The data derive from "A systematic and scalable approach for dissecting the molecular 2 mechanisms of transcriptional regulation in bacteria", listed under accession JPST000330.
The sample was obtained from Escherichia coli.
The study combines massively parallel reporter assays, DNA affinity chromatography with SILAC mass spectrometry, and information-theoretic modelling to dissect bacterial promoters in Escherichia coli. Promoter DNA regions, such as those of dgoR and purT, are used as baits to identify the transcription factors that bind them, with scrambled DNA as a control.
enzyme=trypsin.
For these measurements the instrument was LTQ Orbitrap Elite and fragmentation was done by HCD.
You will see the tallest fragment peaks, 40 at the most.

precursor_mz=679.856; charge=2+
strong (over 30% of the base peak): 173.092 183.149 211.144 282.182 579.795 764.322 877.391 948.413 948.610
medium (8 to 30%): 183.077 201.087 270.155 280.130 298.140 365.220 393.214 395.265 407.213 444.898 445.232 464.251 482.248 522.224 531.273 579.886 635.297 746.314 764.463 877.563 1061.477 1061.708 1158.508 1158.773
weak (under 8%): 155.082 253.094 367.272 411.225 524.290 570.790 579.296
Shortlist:
#1 EAPLAIELDHDK(+8.01) (confidence 99%)
Formula: C53[13C]6H95N13[15N]2O21
Monoisotopic mass: 1357.6969 Da
Share of listed intensity explained: 27%
Bonds covered: 6 of 11
Precursor neutral mass: 1357.697 Da
Residues whose order the peaks leave open: E1-A2, I6-D9, D11-K12
Interpreted peaks: a2 = 173.092, b2-H2O = 183.077, b2 = 201.087, y2 = 270.155, b3-H2O = 280.130, APL internal = 282.182, b3 = 298.140, b4-H2O = 393.214, PLAI internal = 395.265, y3 = 407.213, b4 = 411.225, b5-H2O = 464.251, b5 = 482.248